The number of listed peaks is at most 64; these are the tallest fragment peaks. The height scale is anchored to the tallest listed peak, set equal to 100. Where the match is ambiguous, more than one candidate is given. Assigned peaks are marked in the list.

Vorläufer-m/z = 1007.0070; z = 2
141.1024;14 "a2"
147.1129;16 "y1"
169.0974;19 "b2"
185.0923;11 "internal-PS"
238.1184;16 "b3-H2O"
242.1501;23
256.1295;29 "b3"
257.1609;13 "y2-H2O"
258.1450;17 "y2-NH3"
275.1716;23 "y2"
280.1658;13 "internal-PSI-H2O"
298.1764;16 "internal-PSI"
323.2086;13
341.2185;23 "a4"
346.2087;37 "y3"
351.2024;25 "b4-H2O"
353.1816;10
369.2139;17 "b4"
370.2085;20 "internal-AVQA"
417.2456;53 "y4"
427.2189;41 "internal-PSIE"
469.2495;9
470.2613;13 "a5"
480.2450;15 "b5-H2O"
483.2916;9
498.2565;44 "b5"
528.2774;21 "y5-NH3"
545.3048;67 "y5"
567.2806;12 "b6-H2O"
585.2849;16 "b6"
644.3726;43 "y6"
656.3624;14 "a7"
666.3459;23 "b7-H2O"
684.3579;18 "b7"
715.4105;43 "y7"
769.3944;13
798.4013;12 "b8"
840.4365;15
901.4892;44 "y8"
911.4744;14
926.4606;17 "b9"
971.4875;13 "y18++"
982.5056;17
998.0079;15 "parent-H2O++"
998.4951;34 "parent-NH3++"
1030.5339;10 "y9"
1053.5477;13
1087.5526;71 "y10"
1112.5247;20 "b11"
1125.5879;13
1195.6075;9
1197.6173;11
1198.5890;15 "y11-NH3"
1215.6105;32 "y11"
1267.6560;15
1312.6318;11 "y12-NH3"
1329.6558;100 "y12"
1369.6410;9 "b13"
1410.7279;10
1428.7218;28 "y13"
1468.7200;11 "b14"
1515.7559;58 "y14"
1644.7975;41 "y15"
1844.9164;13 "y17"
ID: APSIESVNQGEWAVQAAQK
How sure: very high
Modifications: none; Elemental formula: C87H137N25O30; Calculated mass: 2011.9963 Da; Intensity explained: 87%; Bonds covered: 18 of 18; Protein match: Dynamin associated protein 160, isoform D (Dap160, M9ND00); Protein positions: 174-192; Species: Drosophila melanogaster; Neutral mass: 2011.999 Da

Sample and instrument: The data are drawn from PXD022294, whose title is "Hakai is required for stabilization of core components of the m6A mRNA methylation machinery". Derived from Drosophila melanogaster. Sample conditions: strain: S2R+; material: cells; genotype: control knockdown (lacZ dsRNA). The sample was digested using trypsin. Mass spectrometer Q Exactive Plus, fragmentation HCD.